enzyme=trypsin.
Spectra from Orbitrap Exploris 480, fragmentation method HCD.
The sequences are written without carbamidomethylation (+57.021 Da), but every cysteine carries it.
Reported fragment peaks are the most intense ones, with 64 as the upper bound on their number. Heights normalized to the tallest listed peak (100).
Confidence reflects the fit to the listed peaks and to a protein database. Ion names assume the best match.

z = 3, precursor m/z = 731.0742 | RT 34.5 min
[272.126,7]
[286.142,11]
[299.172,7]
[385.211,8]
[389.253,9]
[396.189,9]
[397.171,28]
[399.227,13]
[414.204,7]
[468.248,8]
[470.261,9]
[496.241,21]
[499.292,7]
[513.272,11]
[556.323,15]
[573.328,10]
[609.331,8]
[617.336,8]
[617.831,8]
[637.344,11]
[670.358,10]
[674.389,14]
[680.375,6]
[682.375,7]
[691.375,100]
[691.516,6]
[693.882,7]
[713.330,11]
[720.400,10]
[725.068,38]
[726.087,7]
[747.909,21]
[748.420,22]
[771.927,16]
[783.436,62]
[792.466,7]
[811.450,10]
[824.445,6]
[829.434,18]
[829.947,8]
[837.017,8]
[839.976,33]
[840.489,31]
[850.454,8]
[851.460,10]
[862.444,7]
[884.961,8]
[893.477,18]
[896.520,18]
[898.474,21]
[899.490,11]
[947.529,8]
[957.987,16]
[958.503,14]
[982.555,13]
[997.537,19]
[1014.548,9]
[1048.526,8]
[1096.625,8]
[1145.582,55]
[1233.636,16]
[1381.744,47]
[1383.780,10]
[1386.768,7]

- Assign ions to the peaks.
    389.253 y3+ +LTR
  674.389 y6+ +GID
  811.450 y7+ +H
  898.474 y8+ +S
  997.537 y9+ +V
  1096.625 y10+ +V
  1381.744 y13+ +PST
  691.375 y13++
  747.909 y14++ +L
  783.436 y15++ +A
  839.976 y16++ +I
  982.555 y19++ +ADV
  299.172 b3+ +QVA
  414.204 b4+ +D
  513.272 b5+ +V
  682.375 y13-H2O++
  396.189 b4-H2O+
  397.171 b4-NH3+
  496.241 b5-NH3+
  609.331 b6-NH3+
  680.375 b7-NH3+
  792.466 b8-H2O+
  893.477 b18-NH3++
  725.068 precursor-H2O+++
  286.142 int(VAD)
  385.211 int(VADV)
  399.227 int(ADVI)

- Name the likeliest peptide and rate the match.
  1. QVADVIALPSTVVSHGIDLTR (99%)

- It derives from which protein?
  Lipopolysaccharide core biosynthesis mannosyltransferase (MXAN_4713, Q1D398), residues 118 to 138.

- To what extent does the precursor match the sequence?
  The m/z calculates to 731.0742, so the error is 0.0 ppm.

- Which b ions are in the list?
  b3, b4 and b5.

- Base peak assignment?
  m/z 691.375 is labelled y13++, which refers to the last 13 residues (PSTVVSHGIDLTR), charge 2+.